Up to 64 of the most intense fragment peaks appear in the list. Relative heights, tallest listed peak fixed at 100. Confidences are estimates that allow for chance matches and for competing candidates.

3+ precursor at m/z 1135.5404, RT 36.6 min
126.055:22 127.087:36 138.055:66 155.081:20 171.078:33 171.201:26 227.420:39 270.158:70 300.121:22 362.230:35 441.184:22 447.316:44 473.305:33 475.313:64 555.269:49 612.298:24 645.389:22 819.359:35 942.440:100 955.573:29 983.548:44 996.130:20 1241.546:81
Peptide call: [iTRAQ8plex]-GLP[Oxidation]GP[Oxidation]PGAP[Oxidation]GPQGFQGPP[Oxidation]GEP[Oxidation]GEPGASGPM[Oxidation]GPR (15%); or [iTRAQ8plex]-GLP[Oxidation]GPP[Oxidation]GAP[Oxidation]GPQGFQGP[Oxidation]PGEP[Oxidation]GEPGASGPM[Oxidation]GPR (15%); or [iTRAQ8plex]-GLP[Oxidation]GP[Oxidation]PGAP[Oxidation]GPQGFQGP[Oxidation]PGEP[Oxidation]GEP[Oxidation]GASGPMGPR (5%); or none of these (65%)
The doubt is over which residue is modified.
Interpreted peaks (first sequence):
126.055 22 ?
127.087 36 PG-CO internal
138.055 66 ?
155.081 20 PG internal
171.078 33 ?
171.201 26 ?
227.420 39 ?
270.158 70 ?
300.121 22 ?
362.230 35 b1+
441.184 22 ?
447.316 44 a2+
473.305 33 ?
475.313 64 b2+
555.269 49 ?
612.298 24 ?
645.389 22 b4+
819.359 35 y17++
942.440 100 y10+
955.573 29 ?
983.548 44 b8+
996.130 20 ?
1241.546 81 y13+

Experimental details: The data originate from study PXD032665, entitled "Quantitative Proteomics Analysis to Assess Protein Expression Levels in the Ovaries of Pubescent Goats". The sample analysed here came from Capra hircus. Sample details: strain: Anhui white goat; material: ovary; itraq mix: prepubertal and pubertal ovaries. Proteins were subjected to digestion with trypsin. Instrument = Q Exactive HF.